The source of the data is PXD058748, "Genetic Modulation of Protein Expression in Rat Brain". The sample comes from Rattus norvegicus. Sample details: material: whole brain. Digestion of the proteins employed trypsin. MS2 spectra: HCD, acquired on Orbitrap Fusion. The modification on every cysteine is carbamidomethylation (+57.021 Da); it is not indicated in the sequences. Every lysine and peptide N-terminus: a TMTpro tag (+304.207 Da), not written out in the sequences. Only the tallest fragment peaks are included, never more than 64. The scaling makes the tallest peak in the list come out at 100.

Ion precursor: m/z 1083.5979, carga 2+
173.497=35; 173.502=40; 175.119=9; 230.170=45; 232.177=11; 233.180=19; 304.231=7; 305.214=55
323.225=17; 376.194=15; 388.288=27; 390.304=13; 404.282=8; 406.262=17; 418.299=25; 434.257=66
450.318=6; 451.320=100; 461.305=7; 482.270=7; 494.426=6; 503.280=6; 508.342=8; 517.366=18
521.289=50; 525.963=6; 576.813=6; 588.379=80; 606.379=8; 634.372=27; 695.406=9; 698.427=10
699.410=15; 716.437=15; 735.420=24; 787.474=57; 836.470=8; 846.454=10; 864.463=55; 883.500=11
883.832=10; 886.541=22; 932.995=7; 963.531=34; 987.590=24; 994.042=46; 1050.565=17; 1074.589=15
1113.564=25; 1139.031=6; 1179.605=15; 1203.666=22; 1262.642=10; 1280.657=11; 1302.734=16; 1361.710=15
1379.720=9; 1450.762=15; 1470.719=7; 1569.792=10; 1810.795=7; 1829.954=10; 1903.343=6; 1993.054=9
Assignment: ESLTEVSETVAQHK
Confidence: 99%
Formula: C81[13C]14H158N20[15N]4O32
Share of listed intensity explained: 63%
Source protein: Reticulon-4 (Rtn4, Q9JK11)
Protein positions: 746-759
Organism: Rattus norvegicus
Observed mass: 2165.181 Da
Order taken from the database: none
Annotated peaks: 305.214 is intact tag, 406.262 is a1, 434.257 is b1, 451.320 is y1, 503.280 is b2-H2O, 521.289 is b2, 588.379 is y2, 606.379 is a3, 634.372 is b3, 698.427 is y3-H2O, 699.410 is y3-NH3, 716.437 is y3, 735.420 is b4, 787.474 is y4, 836.470 is a5, 846.454 is b5-H2O, 864.463 is b5, 886.541 is y5, 963.531 is b6, 987.590 is y6, 1050.565 is b7, 1074.589 is parent-H2O++, 1179.605 is b8, 1203.666 is y8, 1262.642 is b9-H2O, 1280.657 is b9, 1302.734 is y9, 1361.710 is b10-H2O, 1379.720 is b10, 1450.762 is b11